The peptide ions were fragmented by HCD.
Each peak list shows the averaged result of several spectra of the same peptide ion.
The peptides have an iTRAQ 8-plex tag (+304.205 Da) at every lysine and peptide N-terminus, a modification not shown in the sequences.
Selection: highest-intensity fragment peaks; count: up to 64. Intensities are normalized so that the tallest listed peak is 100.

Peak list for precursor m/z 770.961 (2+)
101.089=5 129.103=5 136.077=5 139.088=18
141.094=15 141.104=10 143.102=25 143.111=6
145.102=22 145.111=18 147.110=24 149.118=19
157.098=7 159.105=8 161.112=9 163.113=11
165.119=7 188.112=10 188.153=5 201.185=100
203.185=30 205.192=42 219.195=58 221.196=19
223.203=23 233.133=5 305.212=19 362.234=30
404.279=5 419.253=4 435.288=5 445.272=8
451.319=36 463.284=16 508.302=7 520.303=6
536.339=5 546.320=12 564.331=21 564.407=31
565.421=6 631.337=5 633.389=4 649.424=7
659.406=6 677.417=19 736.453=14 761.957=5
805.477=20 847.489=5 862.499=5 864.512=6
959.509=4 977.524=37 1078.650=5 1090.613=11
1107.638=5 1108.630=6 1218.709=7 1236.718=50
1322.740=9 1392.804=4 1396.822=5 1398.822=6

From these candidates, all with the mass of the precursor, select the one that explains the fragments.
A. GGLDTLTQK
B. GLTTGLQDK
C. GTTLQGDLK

GTTLQGDLK, labeled C. b and y ions that find a matching peak: 4 for A, 6 for B and 13 for C.

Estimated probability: 0.99
Explained peaks: 451.319 -> y1, 564.407 -> y2, 736.453 -> y4, 864.512 -> y5, 1078.650 -> y7, 362.234 -> b1, 463.284 -> b2, 564.331 -> b3, 677.417 -> b4, 805.477 -> b5, 862.499 -> b6, 977.524 -> b7, 1090.613 -> b8, 847.489 -> y5-NH3, 445.272 -> b2-H2O, 546.320 -> b3-H2O, 659.406 -> b4-H2O, 959.509 -> b7-H2O, 435.288 -> a2, 536.339 -> a3, 649.424 -> a4, 761.957 -> precursor-H2O 2+, 305.212 -> whole tag